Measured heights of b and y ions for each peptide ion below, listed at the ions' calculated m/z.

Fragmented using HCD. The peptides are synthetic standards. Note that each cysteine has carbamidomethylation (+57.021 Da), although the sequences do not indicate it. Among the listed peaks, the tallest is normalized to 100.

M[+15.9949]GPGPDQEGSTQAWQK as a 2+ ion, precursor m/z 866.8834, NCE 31
147.113 9 y1+
205.064 7 b2+
275.171 18 y2+
302.117 5 b3+
359.138 12 b4+
461.251 23 y3+
532.288 17 y4+
571.218 7 b6+
660.346 6 y5+
687.818 14 y12++
699.277 3 b7+
716.329 4 y13++
761.394 8 y6+
764.855 100 y14++
793.366 12 y15++
828.319 4 b8+
848.426 6 y7+
885.341 2 b9+
905.448 30 y8+
972.373 1 b10+
1034.490 17 y9+
1073.420 1 b11+
1162.549 12 y10+
1201.479 1 b12+
1272.516 4 b13+
1277.576 4 y11+
1374.628 15 y12+
1431.650 8 y13+
1458.595 1 b14+
1528.703 2 y14+

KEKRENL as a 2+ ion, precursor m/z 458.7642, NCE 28
132.102 15 y1+
246.145 36 y2+
271.674 4 b4++
336.195 32 b5++
375.187 4 y3+
393.217 42 b6++
542.341 34 b4+
671.383 100 b5+
785.426 13 b6+

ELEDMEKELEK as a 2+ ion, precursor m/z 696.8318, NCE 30
147.113 67 y1+
243.134 55 b2+
276.155 31 y2+
372.177 11 b3+
389.239 27 y3+
453.734 21 y7++
487.203 10 b4+
502.716 4 b8++
511.247 34 y8++
518.282 28 y4+
575.768 75 y9++
618.244 6 b5+
632.310 58 y10++
646.377 45 y5+
747.287 8 b6+
775.420 48 y6+
875.382 21 b7+
906.460 54 y7+
1004.424 30 b8+
1021.487 87 y8+
1117.508 14 b9+
1150.530 100 y9+
1246.551 14 b10+

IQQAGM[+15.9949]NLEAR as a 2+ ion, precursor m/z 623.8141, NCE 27
175.119 20 y1+
242.150 83 b2+
246.156 17 y2+
370.208 22 b3+
375.199 15 y3+
403.695 4 y7++
441.246 11 b4+
488.283 4 y4+
503.243 9 y9++
567.272 7 y10++
602.326 15 y5+
749.361 9 y6+
806.383 46 y7+
872.429 7 b8+
877.420 57 y8+
1005.478 100 y9+

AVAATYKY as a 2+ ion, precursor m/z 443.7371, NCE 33
171.113 100 b2+
182.081 13 y1+
242.150 26 b3+
310.176 84 y2+
313.187 2 b4+
473.239 26 y3+
574.287 22 y4+
645.324 20 y5+
716.361 58 y6+
815.430 3 y7+

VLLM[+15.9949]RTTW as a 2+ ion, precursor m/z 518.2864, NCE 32
205.097 15 y1+
213.160 34 b2+
306.145 6 y2+
326.244 3 b3+
412.210 14 y6++
468.752 8 y7++
563.294 10 y4+
710.329 34 y5+
730.428 4 b6+
823.413 100 y6+
831.476 14 b7+
936.497 26 y7+

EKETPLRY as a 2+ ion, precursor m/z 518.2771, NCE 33
182.081 5 y1+
258.145 6 b2+
274.663 2 y4++
338.182 7 y2+
387.187 16 b3+
427.740 6 b7++
451.266 4 y3+
453.756 16 y7++
488.235 3 b4+
548.319 93 y4+
649.367 61 y5+
778.409 100 y6+
906.504 1 y7+

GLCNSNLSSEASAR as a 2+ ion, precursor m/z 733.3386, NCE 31
171.113 10 b2+
175.119 11 y1+
246.156 5 y2+
331.143 14 b3+
333.188 13 y3+
404.225 19 y4+
532.218 3 b5+
533.268 10 y5+
620.300 32 y6+
648.286 12 y12++
707.332 100 y7+
759.345 1 b7+
820.416 46 y8+
934.459 43 y9+
1021.491 47 y10+
1135.534 46 y11+
1291.558 1 b13+
1295.564 11 y12+

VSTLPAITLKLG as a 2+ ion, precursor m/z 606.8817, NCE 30
187.108 14 b2+
189.123 8 y2+
288.155 22 b3+
317.218 15 y3+
401.239 7 b4+
406.766 46 y8++
430.302 4 y4+
463.308 5 y9++
531.350 11 y5+
644.434 6 y6+
715.471 5 y7+
812.524 100 y8+
925.608 6 y9+
1026.656 7 y10+
1113.688 9 y11+